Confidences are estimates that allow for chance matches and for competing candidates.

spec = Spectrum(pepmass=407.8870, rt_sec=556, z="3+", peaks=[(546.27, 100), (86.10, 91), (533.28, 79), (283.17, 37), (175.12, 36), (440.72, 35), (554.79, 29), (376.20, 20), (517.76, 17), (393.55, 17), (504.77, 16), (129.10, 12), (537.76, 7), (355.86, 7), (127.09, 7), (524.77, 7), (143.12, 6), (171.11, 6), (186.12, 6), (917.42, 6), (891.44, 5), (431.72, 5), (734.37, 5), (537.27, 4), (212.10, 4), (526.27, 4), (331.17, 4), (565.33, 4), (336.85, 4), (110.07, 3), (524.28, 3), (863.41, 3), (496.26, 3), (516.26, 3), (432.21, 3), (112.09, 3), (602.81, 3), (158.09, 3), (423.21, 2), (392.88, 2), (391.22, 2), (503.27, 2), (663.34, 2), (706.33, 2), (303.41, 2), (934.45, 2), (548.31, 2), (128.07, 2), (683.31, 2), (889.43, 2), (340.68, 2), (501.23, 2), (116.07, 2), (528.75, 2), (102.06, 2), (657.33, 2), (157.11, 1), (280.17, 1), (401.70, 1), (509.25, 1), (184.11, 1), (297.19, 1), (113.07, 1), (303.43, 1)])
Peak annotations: 175.12 [y1], 565.33 [y4], 283.17 [y4^2], 340.68 [y5^2], 376.20 [y6^2], 440.72 [y7^2], 526.27 [y8^2], 554.79 [y9^2], 171.11 [b2], 157.11 [y1-H2O], 158.09 [y1-NH3], 391.22 [y3-H2O], 548.31 [y4-NH3], 663.34 [y5-NH3], 734.37 [y6-NH3], 863.41 [y7-NH3], 431.72 [y7-H2O^2], 432.21 [y7-NH3^2], 517.76 [y8-NH3^2], 546.27 [y9-NH3^2], 143.12 [a2], 86.10 [Imm-L/I], 102.06 [Imm-E], 110.07 [Imm-H], 112.09 [Imm-R-NH3]
Possible sequences:
- LGK(+43.01)EADRPHR	60%
- (+43.01)-LGKEADRPHR	25%
These differ only in where the modification sits.
Protein: Energy-dependent translational throttle protein EttA (yjjK, A0A0S4KMY0)
Position in protein: 542-551
Measured neutral mass: 1220.639 Da

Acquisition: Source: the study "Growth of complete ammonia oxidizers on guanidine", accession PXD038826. Material from Candidatus Nitrospira inopinata was analysed. Cleaved with trypsin. Instrument used: Q Exactive HF. Fragmentation used: HCD.